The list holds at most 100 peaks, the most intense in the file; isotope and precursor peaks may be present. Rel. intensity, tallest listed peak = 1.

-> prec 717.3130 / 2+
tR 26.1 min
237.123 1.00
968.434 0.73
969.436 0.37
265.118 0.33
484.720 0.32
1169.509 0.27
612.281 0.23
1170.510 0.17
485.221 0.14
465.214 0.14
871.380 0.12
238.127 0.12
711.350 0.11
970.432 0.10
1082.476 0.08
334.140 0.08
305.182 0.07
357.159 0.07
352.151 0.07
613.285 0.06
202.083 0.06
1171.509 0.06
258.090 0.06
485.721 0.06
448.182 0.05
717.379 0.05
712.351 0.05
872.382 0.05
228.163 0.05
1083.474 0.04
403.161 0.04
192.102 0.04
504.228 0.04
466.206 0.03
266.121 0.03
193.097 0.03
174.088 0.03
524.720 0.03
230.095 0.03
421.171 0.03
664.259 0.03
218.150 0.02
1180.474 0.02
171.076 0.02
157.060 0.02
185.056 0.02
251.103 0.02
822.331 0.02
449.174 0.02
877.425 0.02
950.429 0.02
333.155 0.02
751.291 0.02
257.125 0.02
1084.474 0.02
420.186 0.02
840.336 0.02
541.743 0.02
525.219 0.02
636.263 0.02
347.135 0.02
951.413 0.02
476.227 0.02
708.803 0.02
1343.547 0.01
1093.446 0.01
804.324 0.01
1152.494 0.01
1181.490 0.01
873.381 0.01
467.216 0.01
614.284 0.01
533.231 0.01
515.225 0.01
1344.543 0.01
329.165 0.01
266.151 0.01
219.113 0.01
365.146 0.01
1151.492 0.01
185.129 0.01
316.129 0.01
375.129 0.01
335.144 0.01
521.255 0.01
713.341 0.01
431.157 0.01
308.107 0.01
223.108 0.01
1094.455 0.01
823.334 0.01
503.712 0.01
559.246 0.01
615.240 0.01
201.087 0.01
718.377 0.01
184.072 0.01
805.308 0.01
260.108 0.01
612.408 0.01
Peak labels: 218.15 [y2 +AK] | 305.18 [y3 +S] | 465.21 [y4 +C[+57.0215]] | 612.28 [y5 +F] | 711.35 [y6 +V] | 871.38 [y7 +C[+57.0215]] | 968.43 [y8 +P] | 484.72 [y8^2] | 1082.48 [y9 +N] | 541.74 [y9^2] | 1169.51 [y10 +S] | 265.12 [b2 +TY] | 352.15 [b3 +S] | 950.43 [y8-H2O] | 533.23 [y9-NH3^2] | 1151.49 [y10-H2O] | 334.14 [b3-H2O] | 448.18 [b4-H2O] | 237.12 [a2] | 708.80 [parent-NH3^2] | 174.09 [internal-SN-CO] | 184.07 [internal-SN-H2O] | 202.08 [internal-SN] | 223.11 [internal-YS-CO] | 230.10 [internal-PC[+57.0215]-CO] | 251.10 [internal-YS] | 258.09 [internal-PC[+57.0215]] | 260.11 [internal-C[+57.0215]V] | 308.11 [internal-FC[+57.0215]] | 347.14 [internal-YSN-H2O] | 357.16 [internal-PC[+57.0215]V] | 365.15 [internal-YSN] | 504.23 [internal-PC[+57.0215]VF] | 664.26 [internal-PC[+57.0215]VFC[+57.0215]] | 751.29 [internal-PC[+57.0215]VFC[+57.0215]S] | 238.13 [a2 13C] | 266.12 [b2 13C] | 335.14 [b3-H2O 13C] | 485.22 [y8^2 13C] | 485.72 [y8^2 13C2] | 613.29 [y5 13C] | 614.28 [y5 13C2] | 712.35 [y6 13C] | 872.38 [y7 13C] | 873.38 [y7 13C2] | 969.44 [y8 13C] | 970.43 [y8 13C2] | 1083.47 [y9 13C] | 1084.47 [y9 13C2] | 1152.49 [y10-H2O 13C] | 1170.51 [y10 13C] | 1171.51 [y10 13C2]
Putative IDs:
1) TYSNPC[+57.0215]VFC[+57.0215]SAK | 0.99
Calculated mass: 1432.6115 Da
Precursor mass error: -0.1 ppm
Intensity explained: 86%
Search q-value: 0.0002
Protein: Kazal-like domain-containing protein (A0A9L0R9V3)
Position in protein: 63-74
Organism: Equus caballus
Neutral mass: 1432.611 Da
Residues the ladder does not order: T1-Y2, A11-K12

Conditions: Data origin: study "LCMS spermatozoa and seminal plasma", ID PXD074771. Origin (species): Equus caballus. Proteolysis was carried out with trypsin. The fragmentation method was HCD, and the measurements were made on Q Exactive HF.